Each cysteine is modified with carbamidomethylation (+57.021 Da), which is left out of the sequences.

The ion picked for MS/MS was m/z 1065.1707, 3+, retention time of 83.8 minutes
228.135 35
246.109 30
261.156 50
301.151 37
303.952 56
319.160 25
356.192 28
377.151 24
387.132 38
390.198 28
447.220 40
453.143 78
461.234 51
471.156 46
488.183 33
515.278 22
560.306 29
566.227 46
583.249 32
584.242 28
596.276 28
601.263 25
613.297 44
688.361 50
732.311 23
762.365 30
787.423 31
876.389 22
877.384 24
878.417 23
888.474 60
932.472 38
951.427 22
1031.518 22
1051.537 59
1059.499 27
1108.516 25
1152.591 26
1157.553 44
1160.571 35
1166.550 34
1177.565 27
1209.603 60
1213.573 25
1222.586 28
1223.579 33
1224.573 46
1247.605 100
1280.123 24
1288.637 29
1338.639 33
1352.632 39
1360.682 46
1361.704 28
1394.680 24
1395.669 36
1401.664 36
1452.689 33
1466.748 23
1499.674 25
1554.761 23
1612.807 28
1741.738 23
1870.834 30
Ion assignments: [(319.160, "y3+"), (447.220, "y4+"), (560.306, "y5+"), (688.361, "y6+"), (787.423, "y7+"), (888.474, "y8+"), (1051.537, "y9+"), (1152.591, "y10+"), (1209.603, "y11+"), (1338.639, "y12+"), (1452.689, "y13+"), (1222.586, "y21++"), (1352.632, "y23++"), (246.109, "b3+"), (377.151, "b4+"), (1499.674, "b13+"), (301.151, "y3-H2O+"), (1213.573, "y21-H2O++"), (601.263, "b6-H2O+"), (732.311, "b7-H2O+"), (1059.499, "precursor-NH3+++")]
Putative peptide: STGMIEMVMDRFTIENEGTYTVQIQDGK (prob. 0.99)
Modifications: none | Calculated mass: 3192.4777 Da | Precursor mass error: +3.9 ppm | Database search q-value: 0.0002 | Protein match: Myomesin 2 (Myom2, Q14BI5) | Protein's organism: Mus musculus | Neutral mass: 3192.490 Da | Order taken from the database: S1-G3, E6-M7, V8-T13, I14-E15, D26-K28

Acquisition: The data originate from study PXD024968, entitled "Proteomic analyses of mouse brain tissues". Taxon: Mus musculus. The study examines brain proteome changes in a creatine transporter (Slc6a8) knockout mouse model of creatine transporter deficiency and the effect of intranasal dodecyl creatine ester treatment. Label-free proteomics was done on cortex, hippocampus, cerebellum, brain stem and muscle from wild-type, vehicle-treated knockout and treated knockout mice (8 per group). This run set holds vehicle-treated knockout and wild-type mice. Digestion was done with trypsin. Instrument and fragmentation method: Q Exactive HF, HCD.